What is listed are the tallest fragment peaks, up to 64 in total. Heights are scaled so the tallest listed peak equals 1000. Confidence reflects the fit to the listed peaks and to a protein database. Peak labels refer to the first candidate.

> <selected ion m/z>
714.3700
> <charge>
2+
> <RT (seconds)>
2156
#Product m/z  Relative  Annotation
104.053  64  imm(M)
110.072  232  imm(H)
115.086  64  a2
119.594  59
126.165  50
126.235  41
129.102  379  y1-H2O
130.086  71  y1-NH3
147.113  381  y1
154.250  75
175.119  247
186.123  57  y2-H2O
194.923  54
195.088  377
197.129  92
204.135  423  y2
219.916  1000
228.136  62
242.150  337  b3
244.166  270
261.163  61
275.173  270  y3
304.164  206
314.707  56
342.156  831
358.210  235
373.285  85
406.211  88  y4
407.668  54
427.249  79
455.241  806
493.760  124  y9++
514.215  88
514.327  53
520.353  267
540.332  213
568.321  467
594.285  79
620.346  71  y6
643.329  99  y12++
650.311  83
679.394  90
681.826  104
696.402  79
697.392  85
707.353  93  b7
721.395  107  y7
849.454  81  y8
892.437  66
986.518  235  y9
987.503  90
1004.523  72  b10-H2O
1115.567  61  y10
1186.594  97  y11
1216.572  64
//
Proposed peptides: {"AAVAEHQTTLMAGK": "firm"}
Elemental formula: C60H102N18O20S | Calculated mass: 1426.7238 Da | Intensity explained: 34% | Bond coverage: 11 of 13 | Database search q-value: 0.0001 | Source protein: Long-chain-fatty-acid--CoA ligase heimdall (hll, Q9V3U0) | Residues: 345-358 | Observed mass: 1426.725 Da | Residues whose order the peaks leave open: T9-L10

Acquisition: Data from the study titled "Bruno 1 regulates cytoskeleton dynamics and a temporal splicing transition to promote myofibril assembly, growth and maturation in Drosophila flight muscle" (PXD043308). Sample organism: Drosophila melanogaster. Sample conditions: material: flight muscle. Proteins were proteolysed with trypsin. Recorded with HCD fragmentation (instrument: Q Exactive HF).